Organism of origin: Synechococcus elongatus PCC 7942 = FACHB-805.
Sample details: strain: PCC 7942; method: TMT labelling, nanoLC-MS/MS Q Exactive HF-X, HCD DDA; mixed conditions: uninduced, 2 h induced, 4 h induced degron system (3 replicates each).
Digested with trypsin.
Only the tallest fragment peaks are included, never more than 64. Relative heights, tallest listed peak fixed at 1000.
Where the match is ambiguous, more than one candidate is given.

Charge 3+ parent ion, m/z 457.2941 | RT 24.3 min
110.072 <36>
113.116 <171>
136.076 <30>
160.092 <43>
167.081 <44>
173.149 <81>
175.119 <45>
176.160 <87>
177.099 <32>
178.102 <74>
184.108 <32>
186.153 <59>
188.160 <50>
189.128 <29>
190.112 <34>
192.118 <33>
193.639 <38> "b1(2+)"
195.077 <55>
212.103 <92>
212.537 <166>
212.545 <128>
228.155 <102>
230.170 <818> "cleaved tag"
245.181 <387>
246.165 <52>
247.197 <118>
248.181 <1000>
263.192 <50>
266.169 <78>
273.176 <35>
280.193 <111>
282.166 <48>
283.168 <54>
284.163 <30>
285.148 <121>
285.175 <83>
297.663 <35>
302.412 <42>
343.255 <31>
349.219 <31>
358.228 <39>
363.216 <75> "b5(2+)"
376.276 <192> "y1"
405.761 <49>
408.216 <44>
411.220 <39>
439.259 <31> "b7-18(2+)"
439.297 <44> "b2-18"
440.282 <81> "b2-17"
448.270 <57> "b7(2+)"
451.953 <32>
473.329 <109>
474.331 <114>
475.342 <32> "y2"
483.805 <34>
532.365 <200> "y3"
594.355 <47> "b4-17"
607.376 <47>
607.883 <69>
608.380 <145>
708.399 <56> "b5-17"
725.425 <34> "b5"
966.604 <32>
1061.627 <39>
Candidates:
1) [TMT6plex]-RAPGNLGVK[TMT6plex] (probable)
PTMs: a TMT 6/10/11-plex tag on the N-terminus and a TMT 6/10/11-plex tag on K9
Chemical formula: C55[13C]8H110N16[15N]2O15
Calculated monoisotopic mass: 1368.8607 Da
Matched intensity: 27%
Bonds covered: 5 of 8
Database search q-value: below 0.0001
Source protein: DUF3291 domain-containing protein (Synpcc7942_2103, Q31LD6)
Location: 33-41
Measured neutral mass: 1368.860 Da